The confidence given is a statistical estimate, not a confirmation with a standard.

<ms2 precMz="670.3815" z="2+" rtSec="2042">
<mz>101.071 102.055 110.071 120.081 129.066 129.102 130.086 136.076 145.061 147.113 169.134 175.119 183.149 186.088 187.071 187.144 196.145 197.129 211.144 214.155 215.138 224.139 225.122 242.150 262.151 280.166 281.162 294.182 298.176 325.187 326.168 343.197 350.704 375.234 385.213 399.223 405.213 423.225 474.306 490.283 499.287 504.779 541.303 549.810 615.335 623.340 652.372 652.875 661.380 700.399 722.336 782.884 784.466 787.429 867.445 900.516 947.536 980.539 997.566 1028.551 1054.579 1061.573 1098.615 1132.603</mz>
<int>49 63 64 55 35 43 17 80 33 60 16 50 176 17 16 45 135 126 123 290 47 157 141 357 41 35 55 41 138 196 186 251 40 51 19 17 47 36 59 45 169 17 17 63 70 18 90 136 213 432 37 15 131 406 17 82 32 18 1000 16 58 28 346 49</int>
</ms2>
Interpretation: QLTPLSPEVISR - 99%
Molecular formula: C59H102N16O19
Calculated mass: 1338.7507 Da
Bond coverage: 9 of 11
Source protein: protein-synthesizing GTPase (NEZAVI_LOCUS170, A0A9P0GYX7)
Location: 28-39
Species: Nezara viridula
Measured neutral mass: 1338.748 Da
Matched peaks: y9 (997.566) | y6 (700.399) | y7 (787.429) | b2 (242.150) | y10 (1098.615) | a2 (214.155) | b3 (343.197) | parent-H2O^2+ (661.380) | b3-H2O (325.187) | b3-NH3 (326.168) | internal PL-CO (183.149) | y9^2+ (499.287) | b2-H2O (224.139) | b2-NH3 (225.122) | internal PLS (298.176) | internal LT-H2O (197.129) | internal PL (211.144) | y8 (900.516) | immonium E (102.055) | y10^2+ (549.810) | y4 (474.306) | y3 (375.234) | y1 (175.119) | a1 (101.071) | internal LT (215.138) | internal LT-CO (187.144) | y9-H2O^2+ (490.283) | y2 (262.151) | y6^2+ (350.704) | b4-NH3 (423.225) | internal PLS-H2O (280.166) | y7-H2O^2+ (385.213) | b6-NH3 (623.340) | y9-NH3 (980.539) | internal TPLS (399.223) | y10-NH3^2+ (541.303)

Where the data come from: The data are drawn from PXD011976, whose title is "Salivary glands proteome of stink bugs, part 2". The sample derives from Nezara viridula. Salivary glands from four mature females dissected, crushed and sonicated in extraction buffer; reduced, alkylated, cleaned up with a 2D Clean-Up Kit, digested in solution with trypsin; LC-MS/MS on Q Exactive Plus, positive ion mode. Experimental condition: material: salivary glands; sex and stage: mature female; extract: soluble protein extract, trypsin digest. The proteins underwent trypsin digestion. Instrument = Q Exactive Plus.